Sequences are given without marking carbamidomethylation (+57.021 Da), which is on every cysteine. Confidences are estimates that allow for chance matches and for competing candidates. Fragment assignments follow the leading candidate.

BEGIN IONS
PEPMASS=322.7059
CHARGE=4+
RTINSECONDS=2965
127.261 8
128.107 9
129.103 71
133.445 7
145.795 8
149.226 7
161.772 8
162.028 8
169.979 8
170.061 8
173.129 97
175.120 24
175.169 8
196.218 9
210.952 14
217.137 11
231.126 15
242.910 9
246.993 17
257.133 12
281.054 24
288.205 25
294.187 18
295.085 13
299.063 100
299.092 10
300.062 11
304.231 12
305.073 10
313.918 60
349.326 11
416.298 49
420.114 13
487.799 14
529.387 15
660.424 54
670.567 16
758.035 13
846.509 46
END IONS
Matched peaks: 175.12: y1 +R | 288.21: y2 +I | 416.30: y3 +K | 529.39: y4 +I | 660.42: y5 +M | 846.51: y6 +W | 487.80: y7(2+) +K | 173.13: a2
Shortlist:
1. LSIKWMIKIR | 0.99
Modifications: none | Matched intensity: 37% | Bond coverage: 7 of 9 | Taxon: Homo sapiens | Observed mass: 1286.794 Da | Stretches of unproven order: L1-I3

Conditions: Sampled organism(s): Homo sapiens. Enzymatic digestion was performed using trypsin. Precursor fragmentation: HCD.